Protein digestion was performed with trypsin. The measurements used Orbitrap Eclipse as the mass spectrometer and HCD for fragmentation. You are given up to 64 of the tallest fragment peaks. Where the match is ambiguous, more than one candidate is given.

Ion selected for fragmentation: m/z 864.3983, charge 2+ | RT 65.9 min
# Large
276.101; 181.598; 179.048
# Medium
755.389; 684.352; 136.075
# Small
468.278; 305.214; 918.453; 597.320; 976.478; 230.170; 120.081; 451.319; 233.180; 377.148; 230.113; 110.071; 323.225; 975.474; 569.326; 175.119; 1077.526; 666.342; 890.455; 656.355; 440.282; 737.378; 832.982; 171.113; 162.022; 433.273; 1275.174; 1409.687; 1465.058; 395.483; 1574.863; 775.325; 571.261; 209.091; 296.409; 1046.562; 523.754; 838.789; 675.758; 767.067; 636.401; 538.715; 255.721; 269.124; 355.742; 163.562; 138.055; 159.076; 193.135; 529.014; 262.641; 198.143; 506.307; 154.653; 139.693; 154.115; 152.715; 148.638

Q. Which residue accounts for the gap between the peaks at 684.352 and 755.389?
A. Here the gap is 71.037, a match for alanine (A) with its residue mass of 71.037.

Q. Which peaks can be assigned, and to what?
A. y1 +C[+57.0215] at 179.048, y2 +P at 276.101, y3 +T at 377.148, b1 +[+304.2071]-Y at 468.278, b2 +E at 597.320, b3 +S at 684.352, b4 +A at 755.389, b5 +Y at 918.453, b6 +G at 975.474, b3-H2O at 666.342, b4-H2O at 737.378, a1 at 440.282, a2 at 569.326, a3 at 656.355, a5 at 890.455, internal-SA at 159.076, internal-TQ at 230.113, imm F at 120.081, imm Y at 136.075, cleaved tag at 305.214

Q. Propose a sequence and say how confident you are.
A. [+304.2071]-YESAYGTQFTPC[+57.0215], confident

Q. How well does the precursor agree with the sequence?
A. The calculated m/z is 864.3989, so the error is -0.7 ppm.